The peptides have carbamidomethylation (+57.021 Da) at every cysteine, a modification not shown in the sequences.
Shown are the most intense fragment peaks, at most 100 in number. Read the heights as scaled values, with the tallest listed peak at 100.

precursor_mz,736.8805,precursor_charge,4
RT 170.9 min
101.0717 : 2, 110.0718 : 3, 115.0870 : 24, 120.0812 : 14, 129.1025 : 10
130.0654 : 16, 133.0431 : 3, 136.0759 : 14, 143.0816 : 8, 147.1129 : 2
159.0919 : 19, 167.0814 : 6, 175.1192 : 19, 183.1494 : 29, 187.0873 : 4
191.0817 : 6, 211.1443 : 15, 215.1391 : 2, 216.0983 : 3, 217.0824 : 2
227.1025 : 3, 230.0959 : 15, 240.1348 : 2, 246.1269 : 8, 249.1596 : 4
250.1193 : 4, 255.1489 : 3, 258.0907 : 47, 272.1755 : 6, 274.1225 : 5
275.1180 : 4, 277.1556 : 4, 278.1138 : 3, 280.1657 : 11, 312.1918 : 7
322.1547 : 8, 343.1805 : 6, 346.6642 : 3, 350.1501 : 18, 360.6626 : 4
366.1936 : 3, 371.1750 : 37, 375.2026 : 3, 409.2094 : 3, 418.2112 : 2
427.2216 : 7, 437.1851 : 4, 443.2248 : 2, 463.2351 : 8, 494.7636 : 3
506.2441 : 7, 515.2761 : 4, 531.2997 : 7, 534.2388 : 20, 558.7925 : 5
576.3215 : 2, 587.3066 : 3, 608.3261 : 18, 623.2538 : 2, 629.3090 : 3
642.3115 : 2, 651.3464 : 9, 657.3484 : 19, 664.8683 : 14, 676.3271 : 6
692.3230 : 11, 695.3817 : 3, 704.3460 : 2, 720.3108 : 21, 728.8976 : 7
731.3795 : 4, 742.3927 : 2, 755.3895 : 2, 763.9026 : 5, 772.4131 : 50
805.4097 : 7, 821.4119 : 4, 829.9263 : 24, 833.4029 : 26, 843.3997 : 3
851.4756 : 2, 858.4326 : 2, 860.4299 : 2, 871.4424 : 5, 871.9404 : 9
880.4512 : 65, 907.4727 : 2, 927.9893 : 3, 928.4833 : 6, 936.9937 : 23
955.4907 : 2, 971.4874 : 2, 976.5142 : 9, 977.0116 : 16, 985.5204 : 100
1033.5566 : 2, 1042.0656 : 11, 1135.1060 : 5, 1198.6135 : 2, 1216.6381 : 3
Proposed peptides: {"AAPCIYWLPLTDSQIVQKEAERAER": 0.99}
Molecular formula: C130H206N36O40S | Intensity explained: 80% | Protein match: Apoptotic chromatin condensation inducer in the nucleus (ACIN1, Q9UKV3) | Location: 1220-1244
Identified fragments:
| m/z | ion |
|---|---|
| 175.1192 | y1 |
| 375.2026 | y3 |
| 531.2997 | y4 |
| 731.3795 | y6 |
| 366.1936 | y6++ |
| 860.4299 | y7 |
| 494.7636 | y8++ |
| 558.7925 | y9++ |
| 608.3261 | y10++ |
| 664.8683 | y11++ |
| 728.8976 | y12++ |
| 772.4131 | y13++ |
| 515.2761 | y13+++ |
| 829.9263 | y14++ |
| 880.4512 | y15++ |
| 587.3066 | y15+++ |
| 936.9937 | y16++ |
| 985.5204 | y17++ |
| 657.3484 | y17+++ |
| 1042.0656 | y18++ |
| 1135.1060 | y19++ |
| 1216.6381 | y20++ |
| 143.0816 | b2 |
| 240.1348 | b3 |
| 843.3997 | y7-NH3 |
| 971.4874 | y8-NH3 |
| 1198.6135 | y10-NH3 |
| 763.9026 | y13-NH3++ |
| 821.4119 | y14-NH3++ |
| 871.4424 | y15-H2O++ |
| 871.9404 | y15-NH3++ |
| 927.9893 | y16-H2O++ |
| 928.4833 | y16-NH3++ |
| 976.5142 | y17-H2O++ |
| 977.0116 | y17-NH3++ |
| 1033.5566 | y18-NH3++ |
| 115.0870 | a2 |
| 183.1494 | internal LP-CO |
| 211.1443 | internal LP |
| 215.1391 | internal LT |
| 216.0983 | internal SQ |
| 217.0824 | internal TD |
| 230.0959 | internal PC-CO |
| 246.1269 | internal CI-CO |
| 249.1596 | internal IY-CO |
| 258.0907 | internal PC |
| 274.1225 | internal CI |
| 277.1556 | internal IY |
| 312.1918 | internal PLT |
| 322.1547 | internal YW-CO |
| 350.1501 | internal YW |
| 371.1750 | internal PCI |
| 427.2216 | internal PLTD |
| 437.1851 | internal CIY |
| 463.2351 | internal IYW |
| 534.2388 | internal PCIY |
| 576.3215 | internal IYWL |
| 642.3115 | internal PLTDSQ |
| 833.4029 | internal PCIYWL |
| 101.0717 | imm Q |
| 133.0431 | imm C(cam) |
| 136.0759 | imm Y |
| 159.0919 | imm W |

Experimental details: Source species: Homo sapiens. Recorded for this sample: material: peripheral blood mononuclear cells; treatment: inflammatory stimulation plus dexamethasone; extract: nuclear proteins; method: Q Exactive LC-MS/MS. The digest was prepared with trypsin. MS/MS fragmentation: HCD.